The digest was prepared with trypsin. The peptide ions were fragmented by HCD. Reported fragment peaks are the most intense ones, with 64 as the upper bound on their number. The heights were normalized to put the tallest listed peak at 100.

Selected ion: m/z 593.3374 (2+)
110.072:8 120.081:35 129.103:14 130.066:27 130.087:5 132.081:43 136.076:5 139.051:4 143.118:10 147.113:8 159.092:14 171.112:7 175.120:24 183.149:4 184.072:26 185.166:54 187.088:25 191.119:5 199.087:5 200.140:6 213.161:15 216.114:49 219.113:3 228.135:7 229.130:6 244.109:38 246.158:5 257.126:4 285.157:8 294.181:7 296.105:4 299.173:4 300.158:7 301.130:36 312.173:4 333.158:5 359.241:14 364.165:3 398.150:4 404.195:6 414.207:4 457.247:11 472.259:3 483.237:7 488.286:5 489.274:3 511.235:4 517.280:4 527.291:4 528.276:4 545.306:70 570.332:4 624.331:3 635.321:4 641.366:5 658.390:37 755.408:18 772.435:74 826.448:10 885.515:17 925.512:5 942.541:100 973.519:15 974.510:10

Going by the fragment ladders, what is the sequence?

The precursor at m/z 593.3374, charge 2+, has a neutral mass of 1184.660 Da.

Reading from the C-terminal end, the y series starts at water plus a proton (19.018):
y1 147.113: +128.095 = K
y2 294.181: +147.068 = F
y3 457.247: +163.066 = Y
y4 570.332: +113.085 = L/I
y5 641.366: +71.034 = A
y6 755.408: +114.042 = N
y7 826.448: +71.040 = A
y8 973.519: +147.071 = F
Gap between the last y ion and the whole peptide (MH+): 212.15 = possibly L/I + V

Reading the b ions from the N-terminus, with a proton (1.007) as the start:
b2 213.161: +212.154 = possibly L/I + V
b? 545.306: +332.145 = a gap, not read here

Combined: {212.154}FANALYFK. These steps give only the mass of each gap. Leu and Ile weigh the same, so both are written L.

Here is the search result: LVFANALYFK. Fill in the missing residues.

212.154 Da is LV, whose residues add up to 212.152.
Total: 1184.659 Da calculated, 1184.660 Da from the precursor.

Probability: 99%
Identified fragments:
m/z 120.081: immonium F
m/z 129.103: y1-H2O
m/z 130.087: y1-NH3
m/z 136.076: immonium Y
m/z 147.113: y1
m/z 185.166: a2
m/z 213.161: b2
m/z 257.126: int ANA
m/z 294.181: y2
m/z 299.173: int NAL
m/z 333.158: int FAN
m/z 404.195: int FANA
m/z 457.247: y3
m/z 545.306: b5
m/z 570.332: y4
m/z 641.366: y5
m/z 755.408: y6
m/z 826.448: y7
m/z 973.519: y8
Apparently also in the isolation window: GWGLNLGELAR, charge 2, m/z 593.32; its peaks: y1 175.120, b2 244.109, y2 246.158, b3 301.130, y3 359.241, y4 488.286, y6 658.390, y7 772.435, y8 885.515, y9 942.541